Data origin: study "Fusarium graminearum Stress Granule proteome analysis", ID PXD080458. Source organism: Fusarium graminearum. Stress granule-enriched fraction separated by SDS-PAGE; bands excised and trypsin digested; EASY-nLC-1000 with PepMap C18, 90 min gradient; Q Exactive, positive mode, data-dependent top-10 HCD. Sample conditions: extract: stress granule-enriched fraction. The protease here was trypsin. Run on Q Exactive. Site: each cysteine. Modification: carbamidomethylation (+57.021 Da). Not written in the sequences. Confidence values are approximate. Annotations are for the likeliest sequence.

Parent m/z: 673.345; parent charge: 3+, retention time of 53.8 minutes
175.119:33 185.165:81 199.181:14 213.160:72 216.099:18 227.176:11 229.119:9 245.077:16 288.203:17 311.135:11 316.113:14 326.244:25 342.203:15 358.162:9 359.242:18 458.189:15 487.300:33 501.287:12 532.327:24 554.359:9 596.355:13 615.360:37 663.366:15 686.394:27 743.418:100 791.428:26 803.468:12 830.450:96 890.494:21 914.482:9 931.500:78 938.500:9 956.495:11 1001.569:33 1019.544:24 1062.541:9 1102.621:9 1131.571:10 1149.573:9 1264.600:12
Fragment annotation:
175.119	y1 +R
288.203	y2 +L
359.242	y3 +A
487.300	y4 +Q
615.360	y5 +Q
686.394	y6 +A
743.418	y7 +G
830.450	y8 +S
931.500	y9 +T
1062.541	y10 +M
1149.573	y11 +S
1264.600	y12 +D
213.160	b2 +LV
326.244	b3 +I
554.359	b5 +LD
956.495	b9
1131.571	y11-H2O
185.165	a2
199.181	IL-CO internal
216.099	SGA internal
227.176	IL internal
229.119	LD internal
245.077	DE internal
316.113	DEA internal
342.203	ILD internal
358.162	LDE internal
Candidate peptides:
* LVILDEADSMTSGAQQALR (very strong)
Mods: none | Calculated mass: 2017.0150 Da | Cleavages seen: 15 of 18 | Taxon: Gibberella zeae | Neutral mass: 2017.013 Da | Order not fixed by the main ion series: L1-V2, L4-D5, E6-A7